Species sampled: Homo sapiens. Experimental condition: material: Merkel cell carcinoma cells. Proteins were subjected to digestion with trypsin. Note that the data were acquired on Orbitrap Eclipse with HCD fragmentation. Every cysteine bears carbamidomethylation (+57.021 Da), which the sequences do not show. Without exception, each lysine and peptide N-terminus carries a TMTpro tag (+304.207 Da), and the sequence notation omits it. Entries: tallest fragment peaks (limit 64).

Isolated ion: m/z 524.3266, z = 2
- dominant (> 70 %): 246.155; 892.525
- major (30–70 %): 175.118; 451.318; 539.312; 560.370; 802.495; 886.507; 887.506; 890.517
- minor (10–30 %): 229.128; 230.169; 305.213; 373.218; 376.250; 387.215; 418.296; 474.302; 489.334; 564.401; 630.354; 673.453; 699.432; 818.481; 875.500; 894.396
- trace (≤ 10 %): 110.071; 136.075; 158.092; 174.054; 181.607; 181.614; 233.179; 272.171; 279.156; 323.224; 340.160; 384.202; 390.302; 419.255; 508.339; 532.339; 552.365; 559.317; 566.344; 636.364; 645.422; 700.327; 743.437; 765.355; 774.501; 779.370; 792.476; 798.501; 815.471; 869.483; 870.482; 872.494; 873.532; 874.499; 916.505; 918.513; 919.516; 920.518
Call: LAALEAR (confidence 0.60); else IAALEAR (confidence 0.40)
The I/L forms fit the peaks equally well.
Peaks accounted for (best match):
mz,ion
158.09,y1-NH3+
175.12,y1+
229.13,y2-NH3+
246.16,y2+
305.21,whole tag
390.30,a1+
418.30,b1+
489.33,b2+
559.32,y5+
560.37,b3+
630.35,y6+
673.45,b4+
774.50,a5+
802.50,b5+
873.53,b6+
Probable co-eluting peptide: AYPHVFTK [z=3] - y1+ 451.32, b2+ 539.31, y2+ 552.37, b3+ 636.36, y3+ 699.43, y4+ 798.50, b5+ 872.49